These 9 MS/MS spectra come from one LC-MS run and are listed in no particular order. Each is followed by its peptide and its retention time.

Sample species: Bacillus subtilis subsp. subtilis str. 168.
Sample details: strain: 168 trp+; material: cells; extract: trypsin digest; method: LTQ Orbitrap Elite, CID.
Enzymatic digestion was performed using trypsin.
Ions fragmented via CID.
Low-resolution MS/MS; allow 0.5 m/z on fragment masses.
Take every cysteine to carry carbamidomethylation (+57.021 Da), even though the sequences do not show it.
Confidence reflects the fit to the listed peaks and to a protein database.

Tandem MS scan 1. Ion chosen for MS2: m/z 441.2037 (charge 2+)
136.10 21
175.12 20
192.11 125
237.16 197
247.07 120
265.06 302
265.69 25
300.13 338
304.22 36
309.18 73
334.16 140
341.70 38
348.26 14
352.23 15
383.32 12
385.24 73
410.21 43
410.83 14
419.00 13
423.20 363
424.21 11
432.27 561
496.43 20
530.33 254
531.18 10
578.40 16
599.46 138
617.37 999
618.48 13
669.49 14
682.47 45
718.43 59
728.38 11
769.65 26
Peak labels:
304.22 → y_2
530.33 → y_4
265.69 → y_4²⁺
617.37 → y_5
309.18 → y_5²⁺
718.43 → y_6
265.06 → b_2
352.23 → b_3
599.46 → y_5-H2O
247.07 → b_2-H2O
334.16 → b_3-H2O
237.16 → a_2
432.27 → precursor-H2O²⁺
531.18 → y_4 M+1
618.48 → y_5 M+1
Leading candidate: YTSPEER, almost certain
Retention time: 13.5 min

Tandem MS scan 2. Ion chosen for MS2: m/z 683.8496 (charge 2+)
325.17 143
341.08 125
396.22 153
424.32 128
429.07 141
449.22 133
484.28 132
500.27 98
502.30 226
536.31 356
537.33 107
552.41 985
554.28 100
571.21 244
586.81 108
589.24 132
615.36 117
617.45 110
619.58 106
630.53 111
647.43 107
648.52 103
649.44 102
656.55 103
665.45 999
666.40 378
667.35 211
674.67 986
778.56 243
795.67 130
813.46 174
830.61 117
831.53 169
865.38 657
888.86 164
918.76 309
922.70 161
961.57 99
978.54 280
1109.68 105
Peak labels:
449.22 → y_4
536.31 → y_5
665.45 → y_6
778.56 → y_7
865.38 → y_8
978.54 → y_9
1109.68 → y_10
502.30 → b_5
589.24 → b_6
831.53 → b_8
918.76 → b_9
647.43 → y_6-H2O
961.57 → y_9-NH3
484.28 → b_5-H2O
571.21 → b_6-H2O
813.46 → b_8-H2O
674.67 → precursor-H2O²⁺
537.33 → y_5 M+1
666.40 → y_6 M+1
Leading candidate: GSLMLSLESTNSK, almost certain
Retention time: 78.0 min

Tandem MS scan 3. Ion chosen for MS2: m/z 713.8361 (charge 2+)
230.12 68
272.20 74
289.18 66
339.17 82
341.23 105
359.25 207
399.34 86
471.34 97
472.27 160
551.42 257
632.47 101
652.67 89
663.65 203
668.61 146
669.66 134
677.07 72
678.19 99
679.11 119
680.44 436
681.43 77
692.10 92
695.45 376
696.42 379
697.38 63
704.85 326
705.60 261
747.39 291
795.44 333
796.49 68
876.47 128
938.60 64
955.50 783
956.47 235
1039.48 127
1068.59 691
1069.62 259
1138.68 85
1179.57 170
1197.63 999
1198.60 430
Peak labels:
289.18 → y_2
551.42 → y_4
680.44 → y_5
795.44 → y_6
955.50 → y_7
1068.59 → y_8
1197.63 → y_9
663.65 → y_10²⁺
230.12 → b_2
359.25 → b_3
472.27 → b_4
632.47 → b_5
747.39 → b_6
876.47 → b_7
1039.48 → b_8
1138.68 → b_9
272.20 → y_2-NH3
938.60 → y_7-NH3
1179.57 → y_9-H2O
341.23 → b_3-H2O
704.85 → precursor-H2O²⁺
681.43 → y_5 M+1
796.49 → y_6 M+1
956.47 → y_7 M+1
1069.62 → y_8 M+1
1198.60 → y_9 M+1
Leading candidate: TKELCDEYVNR, almost certain
Retention time: 31.5 min

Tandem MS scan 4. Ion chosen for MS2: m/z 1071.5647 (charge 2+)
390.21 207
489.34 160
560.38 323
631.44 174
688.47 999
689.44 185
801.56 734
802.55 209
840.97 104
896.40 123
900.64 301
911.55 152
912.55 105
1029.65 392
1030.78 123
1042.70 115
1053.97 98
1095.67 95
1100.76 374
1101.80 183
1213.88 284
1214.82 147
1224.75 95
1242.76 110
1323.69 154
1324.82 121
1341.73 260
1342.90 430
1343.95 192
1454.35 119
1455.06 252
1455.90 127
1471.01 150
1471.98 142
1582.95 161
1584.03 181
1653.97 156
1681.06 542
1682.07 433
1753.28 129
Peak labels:
390.21 → y_4
489.34 → y_5
560.38 → y_6
631.44 → y_7
688.47 → y_8
801.56 → y_9
900.64 → y_10
1029.65 → y_11
1100.76 → y_12
1213.88 → y_13
1342.90 → y_14
1471.01 → y_15
1584.03 → y_16
1681.06 → y_17
840.97 → y_17²⁺
1042.70 → b_9
1242.76 → b_11
1341.73 → b_12
1582.95 → b_15
1653.97 → b_16
911.55 → b_8-H2O
1095.67 → b_10-H2O
1224.75 → b_11-H2O
1323.69 → b_12-H2O
689.44 → y_8 M+1
802.55 → y_9 M+1
1030.78 → y_11 M+1
1101.80 → y_12 M+1
1214.82 → y_13 M+1
1324.82 → b_12-H2O M+1
1343.95 → y_14 M+1
1471.98 → y_15 M+1
1682.07 → y_17 M+1
Leading candidate: EGFQPLQELAEVLGAAVGASR, almost certain
Retention time: 156.8 min

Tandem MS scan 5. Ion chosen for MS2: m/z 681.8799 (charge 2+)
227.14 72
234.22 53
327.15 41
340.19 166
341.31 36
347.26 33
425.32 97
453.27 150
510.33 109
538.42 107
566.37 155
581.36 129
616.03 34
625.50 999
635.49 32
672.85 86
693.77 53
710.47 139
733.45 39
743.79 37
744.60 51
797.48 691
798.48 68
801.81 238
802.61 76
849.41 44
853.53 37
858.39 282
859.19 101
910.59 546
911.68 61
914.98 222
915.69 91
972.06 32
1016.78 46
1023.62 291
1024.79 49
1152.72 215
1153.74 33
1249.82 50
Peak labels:
234.22 → y_2
347.26 → y_3
510.33 → y_4
581.36 → y_5
710.47 → y_6
797.48 → y_7
910.59 → y_8
1023.62 → y_9
1152.72 → y_10
1249.82 → y_11
625.50 → y_11²⁺
340.19 → b_3
453.27 → b_4
566.37 → b_5
853.53 → b_8
635.49 → b_6-H2O
425.32 → a_4
538.42 → a_5
672.85 → precursor-H2O²⁺
798.48 → y_7 M+1
911.68 → y_8 M+1
1024.79 → y_9 M+1
1153.74 → y_10 M+1
Leading candidate: LPELLSEAYLSK, almost certain
Retention time: 105.3 min

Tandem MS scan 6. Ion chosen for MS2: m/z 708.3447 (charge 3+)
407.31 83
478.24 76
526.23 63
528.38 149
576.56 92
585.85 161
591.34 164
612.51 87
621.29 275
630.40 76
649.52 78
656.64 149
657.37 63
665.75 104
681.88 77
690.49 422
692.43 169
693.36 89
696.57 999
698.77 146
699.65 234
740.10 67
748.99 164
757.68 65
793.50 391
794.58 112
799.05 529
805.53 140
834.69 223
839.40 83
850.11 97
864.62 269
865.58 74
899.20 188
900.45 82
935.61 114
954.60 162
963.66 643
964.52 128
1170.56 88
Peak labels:
407.31 → y_3
478.24 → y_4
591.34 → y_5
692.43 → y_6
793.50 → y_7
864.62 → y_8
935.61 → y_9
526.23 → y_10²⁺
576.56 → y_11²⁺
630.40 → b_11²⁺
665.75 → b_12²⁺
528.38 → b_9-H2O²⁺
585.85 → b_10-H2O²⁺
621.29 → b_11-H2O²⁺
850.11 → b_16-H2O²⁺
693.36 → y_6 M+1
794.58 → y_7 M+1
865.58 → y_8 M+1
Leading candidate: EPTTHQYDTDAATTIAFLK, almost certain
Retention time: 92.0 min

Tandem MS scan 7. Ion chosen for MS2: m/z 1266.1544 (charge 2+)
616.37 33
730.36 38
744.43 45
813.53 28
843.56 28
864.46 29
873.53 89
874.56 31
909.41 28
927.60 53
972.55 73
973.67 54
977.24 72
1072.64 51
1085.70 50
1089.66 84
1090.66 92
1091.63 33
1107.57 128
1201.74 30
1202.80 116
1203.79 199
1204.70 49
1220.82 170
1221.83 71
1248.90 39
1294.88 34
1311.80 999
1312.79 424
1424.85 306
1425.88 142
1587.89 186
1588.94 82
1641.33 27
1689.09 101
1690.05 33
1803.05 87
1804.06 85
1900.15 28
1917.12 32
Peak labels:
744.43 → y_6
873.53 → y_7
972.55 → y_8
1085.70 → y_9
1311.80 → y_11
1424.85 → y_12
1587.89 → y_13
1689.09 → y_14
1803.05 → y_15
616.37 → b_5
843.56 → b_7
1107.57 → b_9
1220.82 → b_10
1917.12 → b_16
1294.88 → y_11-NH3
927.60 → b_8-NH3
1089.66 → b_9-H2O
1090.66 → b_9-NH3
1202.80 → b_10-H2O
1203.79 → b_10-NH3
1900.15 → b_16-NH3
874.56 → y_7 M+1
973.67 → y_8 M+1
1091.63 → b_9-NH3 M+1
1204.70 → b_10-NH3 M+1
1221.83 → b_10 M+1
1312.79 → y_11 M+1
1425.88 → y_12 M+1
1588.94 → y_13 M+1
1690.05 → y_14 M+1
1804.06 → y_15 M+1
Leading candidate: LPEEFLNTYLPELVEENVQVR, almost certain
Retention time: 147.9 min

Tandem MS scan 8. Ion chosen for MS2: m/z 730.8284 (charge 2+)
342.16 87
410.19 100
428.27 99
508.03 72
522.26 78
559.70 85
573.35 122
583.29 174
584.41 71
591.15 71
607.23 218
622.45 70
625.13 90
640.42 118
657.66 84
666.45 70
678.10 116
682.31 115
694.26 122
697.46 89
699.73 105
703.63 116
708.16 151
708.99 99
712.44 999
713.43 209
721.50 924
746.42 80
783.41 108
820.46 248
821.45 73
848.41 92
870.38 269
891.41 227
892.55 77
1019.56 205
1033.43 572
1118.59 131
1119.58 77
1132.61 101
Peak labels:
522.26 → y_4
682.31 → y_5
783.41 → y_6
870.38 → y_7
1033.43 → y_8
1132.61 → y_9
428.27 → b_5
410.19 → b_5-H2O
573.35 → b_6-H2O
721.50 → precursor-H2O²⁺
Leading candidate: GGTLVYSTCTMDR, almost certain
Retention time: 53.8 min

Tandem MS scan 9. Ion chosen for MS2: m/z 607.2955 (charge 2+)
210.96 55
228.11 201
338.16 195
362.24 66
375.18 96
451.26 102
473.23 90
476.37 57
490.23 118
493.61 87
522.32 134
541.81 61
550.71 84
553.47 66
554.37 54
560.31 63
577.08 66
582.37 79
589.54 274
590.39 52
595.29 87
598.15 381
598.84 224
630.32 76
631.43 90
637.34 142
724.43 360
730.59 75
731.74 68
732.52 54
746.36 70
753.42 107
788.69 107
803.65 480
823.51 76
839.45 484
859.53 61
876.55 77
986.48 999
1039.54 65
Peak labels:
724.43 → y_6
839.45 → y_7
986.48 → y_8
493.61 → y_8²⁺
550.71 → y_9²⁺
228.11 → b_2
375.18 → b_3
490.23 → b_4
1039.54 → b_9
541.81 → y_9-H2O²⁺
473.23 → b_4-NH3
630.32 → b_6-H2O
598.15 → precursor-H2O²⁺
Leading candidate: LNFDTGIYDR, almost certain
Retention time: 82.7 min